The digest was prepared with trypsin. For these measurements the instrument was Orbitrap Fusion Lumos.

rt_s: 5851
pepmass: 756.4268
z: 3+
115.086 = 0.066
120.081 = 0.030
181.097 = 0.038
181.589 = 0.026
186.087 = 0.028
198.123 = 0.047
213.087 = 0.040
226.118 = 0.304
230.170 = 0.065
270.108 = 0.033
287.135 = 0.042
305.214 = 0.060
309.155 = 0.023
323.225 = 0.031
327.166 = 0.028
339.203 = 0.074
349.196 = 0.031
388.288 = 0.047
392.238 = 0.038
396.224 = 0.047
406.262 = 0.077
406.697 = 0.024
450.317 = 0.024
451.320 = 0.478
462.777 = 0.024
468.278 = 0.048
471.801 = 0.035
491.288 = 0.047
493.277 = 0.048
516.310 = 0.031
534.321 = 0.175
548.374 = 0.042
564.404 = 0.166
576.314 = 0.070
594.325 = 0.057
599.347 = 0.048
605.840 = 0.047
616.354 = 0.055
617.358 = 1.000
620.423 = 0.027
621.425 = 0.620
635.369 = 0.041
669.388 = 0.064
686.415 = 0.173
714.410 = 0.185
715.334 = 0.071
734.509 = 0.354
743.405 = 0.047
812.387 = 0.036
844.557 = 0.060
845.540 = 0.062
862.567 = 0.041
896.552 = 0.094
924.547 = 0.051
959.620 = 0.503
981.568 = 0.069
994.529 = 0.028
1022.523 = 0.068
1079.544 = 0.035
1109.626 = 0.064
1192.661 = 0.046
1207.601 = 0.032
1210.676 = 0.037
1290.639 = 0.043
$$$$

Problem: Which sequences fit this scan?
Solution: {"(tmtpro)-TQT(ph)PPLGQTPQLGLK(tmtpro)": "almost certain, 99%"}

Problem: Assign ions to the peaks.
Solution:
186.087: GQ internal
198.123: PQ-CO internal
226.118: PQ internal
287.135: GQT internal
305.214: cleaved tag
309.155: QTP-H2O internal
327.166: QTP internal
339.203: PQL internal
396.224: PLGQ internal
406.262: b1
451.320: y1
471.801: y6-NH3++
493.277: PPLGQ internal
516.310: b2-H2O
534.321: b2
564.404: y2
594.325: PPLGQT internal
617.358: b3-H3PO4
621.425: y3
714.410: b4-H3PO4
715.334: b3
734.509: y4
812.387: b4
845.540: y5-NH3
862.567: y5
924.547: b6-H3PO4
959.620: y6
981.568: b7-H3PO4
994.529: a6
1022.523: b6
1079.544: b7
1109.626: b8-H3PO4
1207.601: b8
1210.676: b9-H3PO4
1290.639: b9-H2O

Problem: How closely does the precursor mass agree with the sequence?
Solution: theoretical_mz=756.4267; error=+0.1 ppm.

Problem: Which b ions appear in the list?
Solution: b1, b2, b3, b4, b6, b7 and b8.

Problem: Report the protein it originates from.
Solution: Eukaryotic translation initiation factor 4 gamma 2 (Eif4g2, Q62448), residues 505 to 519.

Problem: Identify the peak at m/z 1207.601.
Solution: The ion b8 gives the peak at m/z 1207.601; it corresponds to the first 8 residues (TQTPPLGQ), charge 1+.